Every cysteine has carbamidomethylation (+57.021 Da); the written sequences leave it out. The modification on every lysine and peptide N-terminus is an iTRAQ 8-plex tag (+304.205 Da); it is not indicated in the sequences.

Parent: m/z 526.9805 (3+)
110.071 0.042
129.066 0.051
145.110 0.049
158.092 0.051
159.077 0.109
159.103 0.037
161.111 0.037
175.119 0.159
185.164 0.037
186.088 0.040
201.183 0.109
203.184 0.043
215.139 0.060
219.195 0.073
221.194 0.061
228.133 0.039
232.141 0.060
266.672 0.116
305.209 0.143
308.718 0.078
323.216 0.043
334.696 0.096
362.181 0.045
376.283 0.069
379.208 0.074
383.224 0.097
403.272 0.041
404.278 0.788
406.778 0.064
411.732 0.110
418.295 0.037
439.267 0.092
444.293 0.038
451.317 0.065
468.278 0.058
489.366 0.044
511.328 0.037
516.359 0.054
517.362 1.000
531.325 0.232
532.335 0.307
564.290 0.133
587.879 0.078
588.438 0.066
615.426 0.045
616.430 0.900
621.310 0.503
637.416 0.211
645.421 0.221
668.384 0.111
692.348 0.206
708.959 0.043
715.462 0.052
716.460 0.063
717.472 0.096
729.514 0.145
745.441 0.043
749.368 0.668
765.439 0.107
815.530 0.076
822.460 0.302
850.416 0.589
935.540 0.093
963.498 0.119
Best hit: VIVITGAGGQFGR 99%
Molecular formula: C64[13C]7H119N20[15N]O19 | Calculated monoisotopic mass: 1577.9196 Da | Precursor error: +0.0 ppm | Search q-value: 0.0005 | From protein: Uncharacterized protein (PTTT1_LOCUS44471, A0A8J9XBA4) | Residues: 30-42 | Precursor neutral mass: 1577.920 Da | Residues the ladder does not order: G9-Q10
Assigned peaks:
517.362,b2
616.430,b3
404.278,b1
749.368,y8
850.416,y9
621.310,y6
692.348,y7
175.119,y1
729.514,b4
564.290,y5
963.498,y10
159.077,TG internal
379.208,y3
376.283,a1
588.438,a3
232.141,y2
215.139,IT internal
129.066,GA internal
158.092,y1-NH3
362.181,y3-NH3
489.366,a2
186.088,GQ internal

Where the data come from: Sample: Phaeodactylum tricornutum. Experimental condition: material: cells. Proteins were subjected to digestion with trypsin. Run on LTQ Orbitrap Velos.